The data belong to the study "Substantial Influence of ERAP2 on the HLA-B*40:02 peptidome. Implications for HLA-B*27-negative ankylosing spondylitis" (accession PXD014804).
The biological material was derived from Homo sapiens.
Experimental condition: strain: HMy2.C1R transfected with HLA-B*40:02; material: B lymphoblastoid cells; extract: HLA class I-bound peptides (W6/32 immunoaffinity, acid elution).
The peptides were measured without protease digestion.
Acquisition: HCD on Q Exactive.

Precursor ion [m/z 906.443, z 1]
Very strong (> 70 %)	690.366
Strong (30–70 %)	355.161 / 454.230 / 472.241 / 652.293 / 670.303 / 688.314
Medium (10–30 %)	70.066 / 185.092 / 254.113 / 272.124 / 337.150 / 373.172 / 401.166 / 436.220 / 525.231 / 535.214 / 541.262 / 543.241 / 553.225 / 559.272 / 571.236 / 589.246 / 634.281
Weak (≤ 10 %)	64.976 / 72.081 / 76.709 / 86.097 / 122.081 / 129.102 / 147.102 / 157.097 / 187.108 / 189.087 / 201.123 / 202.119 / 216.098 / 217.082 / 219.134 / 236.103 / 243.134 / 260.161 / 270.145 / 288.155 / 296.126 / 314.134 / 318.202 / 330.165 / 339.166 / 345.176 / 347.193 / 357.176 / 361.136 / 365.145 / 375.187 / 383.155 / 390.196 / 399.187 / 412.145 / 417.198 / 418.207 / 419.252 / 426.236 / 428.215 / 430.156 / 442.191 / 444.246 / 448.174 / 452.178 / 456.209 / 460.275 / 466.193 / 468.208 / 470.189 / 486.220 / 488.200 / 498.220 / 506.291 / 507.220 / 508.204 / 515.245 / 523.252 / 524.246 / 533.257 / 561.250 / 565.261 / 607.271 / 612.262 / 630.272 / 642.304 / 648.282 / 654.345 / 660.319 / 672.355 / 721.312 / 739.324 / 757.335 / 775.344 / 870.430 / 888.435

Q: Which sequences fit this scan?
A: SEPSSTVSL, probability 0.99

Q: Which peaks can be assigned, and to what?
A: y7 (690.366), b7-H2O (670.303), int PSSTV (472.241), b7 (688.314), b6-H2O (571.236), int PSS-H2O (254.113), a4 (373.172), int PSSTVS (559.272), b6 (589.246), imm P (70.066), int PSS (272.124), b4 (401.166), b4-H2O (383.155), int STV-H2O (270.145), b8-H2O (757.335), b2 (217.082), a6 (561.250), b8 (775.344), y2 (219.134), y7-H2O (672.355), b5-H2O (470.189), a7 (660.319), imm L/I (86.097), b5 (488.200), b3 (314.134), y2-H2O (201.123), int SSTV (375.187), int STV (288.155), a2 (189.087), imm V (72.081), y3 (318.202), y4 (419.252), precursor-H2O (888.435)

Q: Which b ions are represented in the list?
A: b2, b3, b4, b5, b6, b7 and b8.

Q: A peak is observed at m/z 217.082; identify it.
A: m/z 217.082 represents b2, namely the first 2 residues (SE), charge 1+.

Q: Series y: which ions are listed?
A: y2, y3, y4 and y7.

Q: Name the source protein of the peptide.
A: Transcription termination factor 2 (TTF2, Q9UNY4), residues 966 to 974.